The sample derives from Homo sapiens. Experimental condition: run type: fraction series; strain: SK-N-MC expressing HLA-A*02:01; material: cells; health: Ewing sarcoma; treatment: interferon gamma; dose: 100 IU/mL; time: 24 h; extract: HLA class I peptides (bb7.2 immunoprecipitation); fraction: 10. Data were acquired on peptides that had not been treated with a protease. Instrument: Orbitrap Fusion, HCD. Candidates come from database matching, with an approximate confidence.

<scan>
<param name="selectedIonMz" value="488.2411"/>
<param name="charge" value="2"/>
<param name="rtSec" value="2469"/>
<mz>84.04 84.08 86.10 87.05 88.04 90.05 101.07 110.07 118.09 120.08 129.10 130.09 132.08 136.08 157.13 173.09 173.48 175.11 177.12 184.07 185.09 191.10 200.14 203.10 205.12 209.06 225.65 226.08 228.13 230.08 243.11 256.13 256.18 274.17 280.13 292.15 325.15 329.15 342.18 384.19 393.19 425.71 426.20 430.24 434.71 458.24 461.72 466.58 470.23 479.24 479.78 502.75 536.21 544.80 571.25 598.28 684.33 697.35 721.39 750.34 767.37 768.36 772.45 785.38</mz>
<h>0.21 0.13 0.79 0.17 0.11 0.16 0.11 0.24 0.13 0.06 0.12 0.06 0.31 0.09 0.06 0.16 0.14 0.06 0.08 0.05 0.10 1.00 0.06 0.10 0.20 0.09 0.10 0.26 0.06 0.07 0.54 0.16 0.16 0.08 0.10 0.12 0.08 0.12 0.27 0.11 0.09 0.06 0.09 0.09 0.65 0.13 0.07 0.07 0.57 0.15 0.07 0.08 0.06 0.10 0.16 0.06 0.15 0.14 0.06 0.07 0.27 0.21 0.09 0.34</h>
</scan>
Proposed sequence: NQVNDLTTA
Estimated confidence: almost certain
Modified residues: none
Calculated mass: 974.4669 Da
Mass error: +0.8 ppm
Bonds covered: 6 of 8
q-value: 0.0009
Protein: Small kinetochore-associated protein (KNSTRN, Q9Y448)
Protein positions: 298-306
Measured neutral mass: 974.468 Da
Order taken from the database: N1-Q2, N4-D5
Annotation:
imm(Q-NH3): 84.04
imm(L/I): 86.10
a1: 87.05
imm(D): 88.04
y1: 90.05
imm(Q): 101.07
y2-H2O: 173.09
int(TT-CO): 175.11
int(TT-H2O): 185.09
y2: 191.10
int(QV-CO): 200.14
int(TT): 203.10
b2-NH3: 226.08
int(QV): 228.13
int(ND): 230.08
b2: 243.11
y3: 292.15
b3-NH3: 325.15
int(VND): 329.15
b3: 342.18
precursor-H2O++: 479.24
b5: 571.25
b6: 684.33
b7-H2O: 767.37
b7-NH3: 768.36
b7: 785.38